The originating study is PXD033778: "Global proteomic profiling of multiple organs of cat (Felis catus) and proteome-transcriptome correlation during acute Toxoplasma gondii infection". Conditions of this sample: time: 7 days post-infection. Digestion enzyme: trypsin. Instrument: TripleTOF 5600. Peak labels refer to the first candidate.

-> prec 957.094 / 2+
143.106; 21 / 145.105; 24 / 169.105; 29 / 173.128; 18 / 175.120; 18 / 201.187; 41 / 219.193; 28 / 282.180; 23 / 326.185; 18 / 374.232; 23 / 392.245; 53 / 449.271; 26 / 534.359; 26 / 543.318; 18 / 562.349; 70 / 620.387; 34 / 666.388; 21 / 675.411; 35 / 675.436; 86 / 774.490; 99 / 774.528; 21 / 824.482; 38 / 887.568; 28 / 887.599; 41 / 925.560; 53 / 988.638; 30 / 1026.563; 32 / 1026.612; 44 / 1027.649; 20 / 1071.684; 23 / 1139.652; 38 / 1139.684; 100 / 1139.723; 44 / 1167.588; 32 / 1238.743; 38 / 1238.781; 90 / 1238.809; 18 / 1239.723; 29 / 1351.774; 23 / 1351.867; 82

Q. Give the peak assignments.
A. y1 +R = 175.120, y5 = 543.318, y9 = 925.560, y10 +T = 1026.612, y11 +L = 1139.684, y12 +V = 1238.743, b1 +(+304.21)-S = 392.245, b2 +G = 449.271, b3 +L = 562.349, b4 +L = 675.436, b5 +V = 774.490, b6 +L = 887.599, b7 +T = 988.638, y3-NH3 = 326.185, b8-H2O = 1071.684, a3 = 534.359

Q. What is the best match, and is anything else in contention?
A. (+304.21)-SGLLVLTTPLASLAPR (confidence 99%)

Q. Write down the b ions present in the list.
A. b1, b2, b3, b4, b5, b6 and b7.

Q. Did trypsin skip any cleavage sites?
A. Zero.